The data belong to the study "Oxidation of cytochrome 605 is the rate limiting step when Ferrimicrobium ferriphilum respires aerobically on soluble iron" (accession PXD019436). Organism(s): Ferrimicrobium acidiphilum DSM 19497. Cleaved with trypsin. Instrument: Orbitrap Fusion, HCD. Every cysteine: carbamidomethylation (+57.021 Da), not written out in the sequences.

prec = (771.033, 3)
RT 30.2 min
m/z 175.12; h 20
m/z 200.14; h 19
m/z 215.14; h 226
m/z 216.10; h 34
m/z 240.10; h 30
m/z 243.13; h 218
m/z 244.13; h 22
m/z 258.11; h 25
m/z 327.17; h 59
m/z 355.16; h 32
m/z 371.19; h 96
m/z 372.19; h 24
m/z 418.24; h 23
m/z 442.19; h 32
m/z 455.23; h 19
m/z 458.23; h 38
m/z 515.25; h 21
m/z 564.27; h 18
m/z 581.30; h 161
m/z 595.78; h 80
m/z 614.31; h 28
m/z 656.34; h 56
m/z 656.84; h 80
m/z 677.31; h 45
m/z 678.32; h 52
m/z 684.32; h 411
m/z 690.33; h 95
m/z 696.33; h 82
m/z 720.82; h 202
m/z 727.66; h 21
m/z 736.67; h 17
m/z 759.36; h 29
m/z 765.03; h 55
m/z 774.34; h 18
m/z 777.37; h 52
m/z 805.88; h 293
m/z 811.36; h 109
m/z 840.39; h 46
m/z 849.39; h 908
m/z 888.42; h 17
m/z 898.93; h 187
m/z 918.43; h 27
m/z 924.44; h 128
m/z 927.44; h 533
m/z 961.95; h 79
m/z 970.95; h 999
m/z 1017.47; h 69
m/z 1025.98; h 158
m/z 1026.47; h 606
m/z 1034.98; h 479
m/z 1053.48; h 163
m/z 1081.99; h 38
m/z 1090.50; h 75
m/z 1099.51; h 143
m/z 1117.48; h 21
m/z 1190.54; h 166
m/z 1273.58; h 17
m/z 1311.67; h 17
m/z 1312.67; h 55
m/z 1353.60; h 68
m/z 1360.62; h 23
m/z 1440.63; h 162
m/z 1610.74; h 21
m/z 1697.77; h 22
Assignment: LEQSGVSGISYHEIDDYGSVR, probability 99%
Modifications: none | Monoisotopic mass: 2310.0764 Da | Matched intensity: 91% | Bonds covered: 18 of 20 | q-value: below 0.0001 | Organism: Ferrimicrobium acidiphilum | Observed mass: 2310.077 Da
Peak assignments: 175.12 [y1], 215.14 [a2], 216.10 [QS internal], 240.10 [EQ-H2O internal], 243.13 [b2], 258.11 [EQ internal], 371.19 [b3], 418.24 [y4], 458.23 [b4], 515.25 [b5], 581.30 [y5], 595.78 [y10++], 614.31 [b6], 677.31 [y11++], 678.32 [y6-H2O], 684.32 [b7-NH3], 690.33 [y19+++], 696.33 [y6], 720.82 [y12++], 765.03 [precursor-H2O+++], 777.37 [y13++], 805.88 [y14++], 811.36 [y7], 840.39 [y15-H2O++], 849.39 [y15++], 898.93 [y16++], 918.43 [y17-H2O++], 924.44 [y8], 927.44 [y17++], 961.95 [y18-H2O++], 970.95 [y18++], 1025.98 [y19-H2O++], 1026.47 [y19-NH3++], 1034.98 [y19++], 1053.48 [y9], 1090.50 [y20-H2O++], 1099.51 [y20++], 1190.54 [y10], 1353.60 [y11], 1440.63 [y12], 1610.74 [y14], 1697.77 [y15]